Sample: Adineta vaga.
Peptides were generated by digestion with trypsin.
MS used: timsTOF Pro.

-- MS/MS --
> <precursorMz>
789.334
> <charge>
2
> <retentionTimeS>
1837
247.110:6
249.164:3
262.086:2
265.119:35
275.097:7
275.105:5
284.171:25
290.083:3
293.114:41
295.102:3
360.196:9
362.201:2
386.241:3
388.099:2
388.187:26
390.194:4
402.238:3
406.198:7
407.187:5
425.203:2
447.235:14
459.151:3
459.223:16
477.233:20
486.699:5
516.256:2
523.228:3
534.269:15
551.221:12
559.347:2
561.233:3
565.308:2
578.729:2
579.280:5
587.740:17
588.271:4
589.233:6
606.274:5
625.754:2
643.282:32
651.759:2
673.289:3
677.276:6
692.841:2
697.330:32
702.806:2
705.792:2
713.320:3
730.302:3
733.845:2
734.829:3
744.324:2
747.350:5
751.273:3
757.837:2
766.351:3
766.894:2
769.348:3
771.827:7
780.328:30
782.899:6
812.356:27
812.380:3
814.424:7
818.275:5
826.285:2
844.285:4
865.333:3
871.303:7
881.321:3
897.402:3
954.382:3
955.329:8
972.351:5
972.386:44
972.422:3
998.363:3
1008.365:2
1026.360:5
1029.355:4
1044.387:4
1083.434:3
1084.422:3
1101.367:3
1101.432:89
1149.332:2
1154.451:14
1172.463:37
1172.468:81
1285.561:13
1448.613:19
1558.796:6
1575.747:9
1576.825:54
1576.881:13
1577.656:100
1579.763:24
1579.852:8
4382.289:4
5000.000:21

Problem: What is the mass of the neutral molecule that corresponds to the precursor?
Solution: 1576.653 Da, where the mass equals 2 times (m/z − 1.00728).

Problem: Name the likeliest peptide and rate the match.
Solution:
1. EYLAEC[+57.0215]DYSYHK | 0.99

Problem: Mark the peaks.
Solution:
- 1577.66: precursor
- 1101.43: y8
- 1172.47: y9
- 972.39: y7
- 293.11: b2
- 265.12: a2
- 643.28: y10²⁺
- 697.33: y5
- 780.33: precursor-H2O²⁺
- 812.36: y6
- 388.19: b3-H2O
- 284.17: y2
- 477.23: b4
- 1448.61: y11
- 459.22: b4-H2O
- 534.27: y4
- 447.24: y3
- 1154.45: y9-H2O
- 1285.56: y10
- 551.22: y8²⁺
- 406.20: b3
- 275.11: b2-H2O
- 486.70: y7²⁺
- 606.27: b5
- 588.27: b5-H2O
- 1044.39: b8
- 290.08: internal EC[+57.0215]
- 1083.43: y8-H2O
- 881.32: b7
- 954.38: y7-H2O
- 516.26: y4-H2O
- 262.09: internal EC[+57.0215]-CO

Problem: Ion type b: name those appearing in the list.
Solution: b2, b3, b4, b5, b7 and b8.